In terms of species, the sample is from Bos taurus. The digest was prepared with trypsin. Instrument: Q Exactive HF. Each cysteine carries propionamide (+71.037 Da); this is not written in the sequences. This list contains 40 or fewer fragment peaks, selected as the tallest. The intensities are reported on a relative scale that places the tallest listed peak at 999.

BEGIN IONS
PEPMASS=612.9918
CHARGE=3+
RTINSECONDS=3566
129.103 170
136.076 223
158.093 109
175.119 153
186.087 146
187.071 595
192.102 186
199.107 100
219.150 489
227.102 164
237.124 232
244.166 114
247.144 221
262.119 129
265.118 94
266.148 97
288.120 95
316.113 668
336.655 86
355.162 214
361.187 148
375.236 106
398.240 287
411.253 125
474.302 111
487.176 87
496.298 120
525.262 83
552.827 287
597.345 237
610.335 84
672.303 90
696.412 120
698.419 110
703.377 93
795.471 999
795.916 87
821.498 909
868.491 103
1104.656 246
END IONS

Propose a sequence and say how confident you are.
VFNAGEDPSVPLHVLSR [0.99]

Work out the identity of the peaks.
175.119 → y1
375.236 → y3
474.302 → y4
821.498 → y7
411.253 → y7²⁺
1104.656 → y10
552.827 → y10²⁺
610.335 → y11²⁺
703.377 → y13²⁺
795.916 → y15²⁺
247.144 → b2
361.187 → b3
158.093 → y1-NH3
219.150 → a2

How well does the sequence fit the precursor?
The calculated m/z equals 612.9916; accordingly, the error equals +0.3 ppm.

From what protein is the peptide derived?
Protein phosphatase 1 regulatory subunit (PPP1R3D, A0AAA9T330), residues 118 to 134.